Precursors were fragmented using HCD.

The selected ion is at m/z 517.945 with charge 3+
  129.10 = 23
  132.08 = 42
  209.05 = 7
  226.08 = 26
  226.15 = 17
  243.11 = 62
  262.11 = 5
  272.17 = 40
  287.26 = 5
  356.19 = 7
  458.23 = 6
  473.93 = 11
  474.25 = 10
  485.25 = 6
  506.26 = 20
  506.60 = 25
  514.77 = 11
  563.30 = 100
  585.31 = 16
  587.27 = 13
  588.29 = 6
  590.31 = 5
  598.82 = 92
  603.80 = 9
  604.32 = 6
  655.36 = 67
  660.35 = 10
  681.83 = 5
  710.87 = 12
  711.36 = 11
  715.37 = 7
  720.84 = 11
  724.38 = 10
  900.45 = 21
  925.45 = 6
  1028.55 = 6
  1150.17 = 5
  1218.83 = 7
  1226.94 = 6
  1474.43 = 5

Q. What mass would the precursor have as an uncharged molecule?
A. 1550.813 Da, found by subtracting 1.00728 from the m/z and multiplying the difference by 3.

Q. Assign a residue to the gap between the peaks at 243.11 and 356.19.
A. The step is 113.08; leucine or isoleucine (L/I) has residue mass 113.08 and matches it.

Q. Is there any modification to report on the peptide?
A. No reportable modification.

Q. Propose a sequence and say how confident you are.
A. NQIAPKGQKEGEPR
Confidence in the match: very strong

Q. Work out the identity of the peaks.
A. y10++ (563.30), y11++ (598.82), y12++ (655.36), b2 (243.11), y2 (272.17), b2-NH3 (226.08), y8 (900.45), b5-H2O (506.26), internal PK (226.15), y5 (587.27), y13-NH3++ (710.87), y9++ (514.77), y6 (715.37), b3 (356.19), y9 (1028.55), y11-NH3++ (590.31)

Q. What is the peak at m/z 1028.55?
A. m/z 1028.55 = y9; the last 9 residues (KGQKEGEPR), charge 1+.